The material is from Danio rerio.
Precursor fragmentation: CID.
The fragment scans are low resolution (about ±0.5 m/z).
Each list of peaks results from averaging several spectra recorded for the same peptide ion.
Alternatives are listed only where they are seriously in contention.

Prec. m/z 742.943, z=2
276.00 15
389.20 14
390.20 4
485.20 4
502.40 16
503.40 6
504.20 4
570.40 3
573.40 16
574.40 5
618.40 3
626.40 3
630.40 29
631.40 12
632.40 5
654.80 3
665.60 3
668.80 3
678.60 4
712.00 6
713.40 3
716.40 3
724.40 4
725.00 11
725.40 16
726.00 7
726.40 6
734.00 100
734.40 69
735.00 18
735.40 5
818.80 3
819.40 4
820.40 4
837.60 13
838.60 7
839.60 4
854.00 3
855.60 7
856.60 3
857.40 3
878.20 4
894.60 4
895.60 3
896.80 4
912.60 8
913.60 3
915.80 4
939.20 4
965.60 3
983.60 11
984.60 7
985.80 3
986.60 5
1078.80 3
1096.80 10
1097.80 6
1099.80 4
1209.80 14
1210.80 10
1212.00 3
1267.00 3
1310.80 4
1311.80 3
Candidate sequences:
1. SANLIAATLGAILTR, probability 99%
Mods: none; Formula: C65H117N19O20; Matched intensity: 60%
Explained peaks: 389.20 y3; 502.40 y4; 573.40 y5; 630.40 y6; 986.60 y10; 1099.80 y11; 570.40 b6; 855.60 b9; 912.60 b10; 983.60 b11; 1096.80 b12; 1209.80 b13; 1310.80 b14; 724.40 b8-H2O; 725.40 b8-NH3; 837.60 b9-H2O; 894.60 b10-H2O; 965.60 b11-H2O; 1078.80 b12-H2O; 734.00 precursor-H2O²⁺; 390.20 y3 isotope; 503.40 y4 isotope; 574.40 y5 isotope; 631.40 y6 isotope; 856.60 b9 isotope; 913.60 b10 isotope; 984.60 b11 isotope; 1097.80 b12 isotope; 1210.80 b13 isotope; 1311.80 b14 isotope